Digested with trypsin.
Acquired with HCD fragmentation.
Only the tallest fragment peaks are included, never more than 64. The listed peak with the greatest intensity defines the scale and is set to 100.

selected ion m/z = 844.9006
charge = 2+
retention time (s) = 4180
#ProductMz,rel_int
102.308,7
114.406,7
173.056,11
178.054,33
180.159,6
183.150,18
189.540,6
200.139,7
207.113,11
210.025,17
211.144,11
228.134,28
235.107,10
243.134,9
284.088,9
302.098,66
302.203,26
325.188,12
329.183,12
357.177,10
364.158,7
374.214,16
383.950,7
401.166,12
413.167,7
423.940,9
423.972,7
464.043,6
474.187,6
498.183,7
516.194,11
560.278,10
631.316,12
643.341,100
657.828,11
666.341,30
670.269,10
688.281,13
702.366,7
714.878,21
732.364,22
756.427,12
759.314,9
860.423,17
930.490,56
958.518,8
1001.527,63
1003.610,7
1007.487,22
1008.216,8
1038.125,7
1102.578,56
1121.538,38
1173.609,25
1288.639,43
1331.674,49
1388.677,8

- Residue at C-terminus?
  The residue is arginine (R).

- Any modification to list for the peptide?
  Nope.

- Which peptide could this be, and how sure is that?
  DGEVDATASSIPELER
Match probability: 0.99

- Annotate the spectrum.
  173.056: b2
183.150: internal-IP-CO
211.144: internal-IP
243.134: internal-EL
284.088: b3-H2O
302.098: b3
401.166: b4
498.183: b5-H2O
516.194: b5
643.341: y5
670.269: b7-H2O
688.281: b7
756.427: y6
759.314: b8
930.490: y8
1001.527: y9
1102.578: y10
1173.609: y11
1288.639: y12
Looks chimeric with: GGLEPINFQTAADQAR (2+), giving b3 228.134, b4 357.177, y3 374.214, y5 560.278, y6 631.316, y7 732.364, y8 860.423, y9 1007.487, y10 1121.538, y12 1331.674